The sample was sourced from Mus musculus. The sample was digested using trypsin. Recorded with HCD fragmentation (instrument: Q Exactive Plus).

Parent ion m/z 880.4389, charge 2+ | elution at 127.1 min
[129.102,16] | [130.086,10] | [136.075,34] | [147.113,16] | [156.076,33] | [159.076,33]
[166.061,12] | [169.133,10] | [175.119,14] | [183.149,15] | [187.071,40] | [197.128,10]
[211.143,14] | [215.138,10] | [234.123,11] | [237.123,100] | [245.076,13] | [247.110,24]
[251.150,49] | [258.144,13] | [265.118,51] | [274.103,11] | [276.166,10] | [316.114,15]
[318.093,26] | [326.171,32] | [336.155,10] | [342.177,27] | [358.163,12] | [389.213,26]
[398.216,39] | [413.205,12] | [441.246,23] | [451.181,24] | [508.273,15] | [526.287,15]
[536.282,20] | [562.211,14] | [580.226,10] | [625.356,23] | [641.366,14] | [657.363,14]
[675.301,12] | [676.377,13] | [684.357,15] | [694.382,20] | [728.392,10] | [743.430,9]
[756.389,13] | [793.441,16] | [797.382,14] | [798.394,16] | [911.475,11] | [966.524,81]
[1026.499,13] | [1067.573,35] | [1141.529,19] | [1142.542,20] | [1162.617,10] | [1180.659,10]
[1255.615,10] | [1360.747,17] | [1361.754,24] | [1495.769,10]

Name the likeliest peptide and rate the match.
TYADELTPIDSIVSVH (prob. 99%)

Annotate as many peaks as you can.
- 156.076: y1
- 342.177: y3
- 441.246: y4
- 641.366: y6
- 756.389: y7
- 966.524: y9
- 1067.573: y10
- 1180.659: y11
- 1495.769: y14
- 265.118: b2
- 336.155: b3
- 451.181: b4
- 580.226: b5
- 247.110: b2-18
- 562.211: b5-18
- 675.301: b6-18
- 237.123: a2
- 316.114: ADE internal
- 326.171: PID internal
- 358.163: DEL internal
- 413.205: PIDS internal
- 526.287: PIDSI internal
- 625.356: PIDSIV internal
- 136.075: imm. Y